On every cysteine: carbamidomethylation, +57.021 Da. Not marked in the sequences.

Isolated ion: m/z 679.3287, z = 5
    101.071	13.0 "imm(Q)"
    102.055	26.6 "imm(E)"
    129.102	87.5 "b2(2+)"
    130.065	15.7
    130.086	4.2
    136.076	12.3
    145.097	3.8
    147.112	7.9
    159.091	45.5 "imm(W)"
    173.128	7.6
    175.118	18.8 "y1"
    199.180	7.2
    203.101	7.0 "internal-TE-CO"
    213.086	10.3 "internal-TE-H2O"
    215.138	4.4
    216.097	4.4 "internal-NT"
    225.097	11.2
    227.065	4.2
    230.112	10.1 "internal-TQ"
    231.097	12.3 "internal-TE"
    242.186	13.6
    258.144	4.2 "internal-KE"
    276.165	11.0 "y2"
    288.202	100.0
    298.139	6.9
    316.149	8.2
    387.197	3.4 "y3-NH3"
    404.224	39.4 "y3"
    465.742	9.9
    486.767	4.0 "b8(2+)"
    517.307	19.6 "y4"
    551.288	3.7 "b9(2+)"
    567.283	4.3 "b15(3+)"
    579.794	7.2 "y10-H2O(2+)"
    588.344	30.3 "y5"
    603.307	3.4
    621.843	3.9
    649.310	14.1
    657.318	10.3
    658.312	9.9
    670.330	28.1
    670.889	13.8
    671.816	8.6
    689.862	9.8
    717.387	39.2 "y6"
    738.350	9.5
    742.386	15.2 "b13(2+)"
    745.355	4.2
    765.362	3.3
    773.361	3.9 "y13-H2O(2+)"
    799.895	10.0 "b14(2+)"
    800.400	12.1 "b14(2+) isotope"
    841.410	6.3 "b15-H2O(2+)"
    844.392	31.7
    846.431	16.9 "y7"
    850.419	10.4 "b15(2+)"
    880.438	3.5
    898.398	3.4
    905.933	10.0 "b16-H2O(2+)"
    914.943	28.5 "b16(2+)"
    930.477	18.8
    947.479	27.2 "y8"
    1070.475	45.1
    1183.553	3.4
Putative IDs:
1. KKEIEESKEPGVEDTEWSNTQTEEAIQTR selected as M+1, 0.90
Modifications: none | Calculated monoisotopic mass: 3390.6063 Da | Intensity explained: 55% | Cleavages seen: 15 of 28 | Protein match: Serine/threonine-protein kinase VRK1 (VRK1, Q99986) | Neutral mass: 3391.607 Da (M+1 peak) | Residues the ladder does not order: E3-K8, P10-E13, W17-Q21

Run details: Material from Homo sapiens was analysed. Experimental condition: method: strong cation exchange fractionation; extract: strong cation exchange peptide fraction; fraction: SCX fraction 5. The enzyme used for digestion was trypsin. Fragmentation mode: HCD.